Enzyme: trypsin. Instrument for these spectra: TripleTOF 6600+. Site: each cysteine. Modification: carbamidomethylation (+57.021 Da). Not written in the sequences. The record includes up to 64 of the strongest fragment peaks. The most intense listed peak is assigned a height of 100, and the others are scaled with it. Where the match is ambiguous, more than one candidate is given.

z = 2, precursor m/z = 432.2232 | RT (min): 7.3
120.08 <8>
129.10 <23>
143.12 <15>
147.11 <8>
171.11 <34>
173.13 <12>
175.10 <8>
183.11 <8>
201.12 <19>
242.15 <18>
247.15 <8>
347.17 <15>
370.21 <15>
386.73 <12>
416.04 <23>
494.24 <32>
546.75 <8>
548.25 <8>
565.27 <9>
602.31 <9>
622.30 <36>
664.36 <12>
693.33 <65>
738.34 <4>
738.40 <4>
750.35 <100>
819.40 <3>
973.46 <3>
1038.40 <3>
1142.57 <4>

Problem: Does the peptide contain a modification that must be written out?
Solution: No reportable modification.

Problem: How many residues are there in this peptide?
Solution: It has 9 residues.

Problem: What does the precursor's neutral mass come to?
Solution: 862.432 Da, where the mass equals 2 times (m/z − 1.00728).

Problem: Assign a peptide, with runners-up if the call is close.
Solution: IGAGAMTSR
Confidence: confident

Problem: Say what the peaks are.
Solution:
  143.12 a2
  171.11 b2
  242.15 b3
  347.17 y7 2+
  370.21 b5
  494.24 y4
  548.25 y5-NH3
  565.27 y5
  622.30 y6
  693.33 y7
  750.35 y8